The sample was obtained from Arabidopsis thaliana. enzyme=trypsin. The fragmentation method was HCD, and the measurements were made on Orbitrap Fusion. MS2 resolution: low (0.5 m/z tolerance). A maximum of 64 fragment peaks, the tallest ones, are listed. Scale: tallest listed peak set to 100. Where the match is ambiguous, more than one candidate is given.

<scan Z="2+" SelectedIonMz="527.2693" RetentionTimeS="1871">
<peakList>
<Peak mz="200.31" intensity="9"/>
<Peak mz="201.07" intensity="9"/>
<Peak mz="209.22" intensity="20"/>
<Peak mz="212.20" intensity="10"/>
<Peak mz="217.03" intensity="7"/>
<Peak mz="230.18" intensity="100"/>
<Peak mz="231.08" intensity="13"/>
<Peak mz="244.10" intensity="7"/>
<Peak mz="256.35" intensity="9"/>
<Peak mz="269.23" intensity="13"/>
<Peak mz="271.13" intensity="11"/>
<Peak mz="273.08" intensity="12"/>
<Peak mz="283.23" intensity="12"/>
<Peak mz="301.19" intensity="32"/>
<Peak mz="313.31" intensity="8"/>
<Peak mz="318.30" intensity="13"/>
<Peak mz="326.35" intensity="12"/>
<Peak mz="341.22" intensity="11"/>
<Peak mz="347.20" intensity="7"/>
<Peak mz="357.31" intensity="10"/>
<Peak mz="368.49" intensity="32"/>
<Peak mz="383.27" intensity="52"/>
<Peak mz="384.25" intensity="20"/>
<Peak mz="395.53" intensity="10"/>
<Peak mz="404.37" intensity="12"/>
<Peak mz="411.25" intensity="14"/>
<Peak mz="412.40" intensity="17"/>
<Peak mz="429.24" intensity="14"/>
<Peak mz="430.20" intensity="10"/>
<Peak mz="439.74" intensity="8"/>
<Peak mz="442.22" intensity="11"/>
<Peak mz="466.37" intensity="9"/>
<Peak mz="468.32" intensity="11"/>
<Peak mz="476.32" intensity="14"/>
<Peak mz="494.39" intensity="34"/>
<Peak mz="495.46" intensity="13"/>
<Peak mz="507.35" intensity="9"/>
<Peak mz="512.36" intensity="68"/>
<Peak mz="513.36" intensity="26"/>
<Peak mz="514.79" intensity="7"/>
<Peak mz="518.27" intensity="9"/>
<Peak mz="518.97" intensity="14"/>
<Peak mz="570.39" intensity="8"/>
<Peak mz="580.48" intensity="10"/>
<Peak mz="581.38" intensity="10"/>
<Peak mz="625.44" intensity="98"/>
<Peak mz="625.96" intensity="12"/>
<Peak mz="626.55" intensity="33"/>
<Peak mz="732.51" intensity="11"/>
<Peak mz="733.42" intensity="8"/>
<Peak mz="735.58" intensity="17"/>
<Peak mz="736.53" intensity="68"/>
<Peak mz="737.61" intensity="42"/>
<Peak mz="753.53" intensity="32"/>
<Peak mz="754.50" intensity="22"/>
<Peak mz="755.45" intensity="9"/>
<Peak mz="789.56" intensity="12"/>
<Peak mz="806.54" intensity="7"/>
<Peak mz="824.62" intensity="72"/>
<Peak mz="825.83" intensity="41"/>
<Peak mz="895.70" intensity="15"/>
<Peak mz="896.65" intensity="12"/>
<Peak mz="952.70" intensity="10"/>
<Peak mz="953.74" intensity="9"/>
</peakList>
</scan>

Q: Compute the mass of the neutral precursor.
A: From (m/z − 1.00728) × 2 we get 1052.524 Da.

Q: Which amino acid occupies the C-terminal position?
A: Residue: histidine (H).

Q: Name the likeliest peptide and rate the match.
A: TGAAQIEGGIH, confident

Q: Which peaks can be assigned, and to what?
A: 269.23: y2 | 326.35: y3 | 383.27: y4 | 512.36: y5 | 625.44: y6 | 313.31: y6 2+ | 753.53: y7 | 824.62: y8 | 895.70: y9 | 952.70: y10 | 230.18: b3 | 301.19: b4 | 429.24: b5 | 806.54: y8-H2O | 212.20: b3-H2O | 283.23: b4-H2O | 411.25: b5-H2O | 518.27: p-H2O 2+ | 513.36: y5 M+1

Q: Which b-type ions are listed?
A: b3, b4 and b5.